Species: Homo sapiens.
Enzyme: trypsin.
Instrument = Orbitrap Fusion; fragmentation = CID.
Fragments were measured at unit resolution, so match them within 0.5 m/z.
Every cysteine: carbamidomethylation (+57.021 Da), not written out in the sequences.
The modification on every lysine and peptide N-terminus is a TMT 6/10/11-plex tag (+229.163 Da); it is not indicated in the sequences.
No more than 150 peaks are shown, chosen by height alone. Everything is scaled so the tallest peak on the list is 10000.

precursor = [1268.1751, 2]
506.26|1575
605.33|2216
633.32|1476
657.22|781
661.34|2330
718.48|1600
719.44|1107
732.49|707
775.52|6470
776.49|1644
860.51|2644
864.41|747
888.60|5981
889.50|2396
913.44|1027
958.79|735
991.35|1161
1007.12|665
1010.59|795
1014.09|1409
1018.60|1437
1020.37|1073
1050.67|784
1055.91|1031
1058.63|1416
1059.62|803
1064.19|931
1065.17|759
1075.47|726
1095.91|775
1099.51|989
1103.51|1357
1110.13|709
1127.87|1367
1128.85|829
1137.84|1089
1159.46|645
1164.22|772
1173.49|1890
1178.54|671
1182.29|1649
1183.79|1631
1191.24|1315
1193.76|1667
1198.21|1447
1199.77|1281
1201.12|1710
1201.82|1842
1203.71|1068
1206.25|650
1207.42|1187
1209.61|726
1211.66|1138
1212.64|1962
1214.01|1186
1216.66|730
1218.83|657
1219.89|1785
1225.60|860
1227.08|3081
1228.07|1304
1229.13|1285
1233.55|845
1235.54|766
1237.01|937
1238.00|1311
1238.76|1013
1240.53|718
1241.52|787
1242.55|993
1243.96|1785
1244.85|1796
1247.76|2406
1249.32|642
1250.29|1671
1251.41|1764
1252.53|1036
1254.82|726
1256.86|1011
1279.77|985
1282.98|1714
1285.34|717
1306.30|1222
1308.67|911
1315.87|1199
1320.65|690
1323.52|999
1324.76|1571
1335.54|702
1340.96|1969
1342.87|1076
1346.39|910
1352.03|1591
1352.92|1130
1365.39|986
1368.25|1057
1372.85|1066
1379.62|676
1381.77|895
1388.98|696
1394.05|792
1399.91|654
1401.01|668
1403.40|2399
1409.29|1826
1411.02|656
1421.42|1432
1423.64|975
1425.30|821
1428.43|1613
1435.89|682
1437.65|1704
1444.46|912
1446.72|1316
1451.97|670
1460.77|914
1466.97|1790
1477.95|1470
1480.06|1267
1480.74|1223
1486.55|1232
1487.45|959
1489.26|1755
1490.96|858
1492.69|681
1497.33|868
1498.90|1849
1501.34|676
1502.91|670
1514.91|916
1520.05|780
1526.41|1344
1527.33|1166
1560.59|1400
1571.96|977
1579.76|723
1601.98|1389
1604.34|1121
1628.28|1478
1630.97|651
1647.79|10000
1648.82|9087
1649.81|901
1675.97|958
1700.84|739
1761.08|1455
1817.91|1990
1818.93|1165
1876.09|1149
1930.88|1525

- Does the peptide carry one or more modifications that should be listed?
  No.

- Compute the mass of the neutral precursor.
  The neutral mass is 2534.336 Da, from (m/z − 1.00728) × 2.

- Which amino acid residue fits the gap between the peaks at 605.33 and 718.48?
  Peak-to-peak difference 113.15; matches leucine or isoleucine (L/I), residue mass 113.08.

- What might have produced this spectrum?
    FEVLGIPFSLQLWDTAGQER (high, 99%)

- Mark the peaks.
  506.26 is b2, 605.33 is b3, 661.34 is y6, 718.48 is b4, 775.52 is b5, 860.51 is a6, 888.60 is b6, 889.50 is b6 M+1, 1075.47 is y9, 1203.71 is y10, 1460.77 is b11, 1647.79 is y14, 1648.82 is y14 M+1, 1817.91 is y16, 1818.93 is y16 M+1, 1930.88 is y17

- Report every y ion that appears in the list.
  y6, y9, y10, y14, y16 and y17.

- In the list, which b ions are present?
  b2, b3, b4, b5, b6 and b11.

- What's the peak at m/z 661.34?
  m/z 661.34 corresponds to y6, i.e. the last 6 residues (TAGQER), charge 1+.

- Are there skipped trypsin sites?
  No missed cleavages.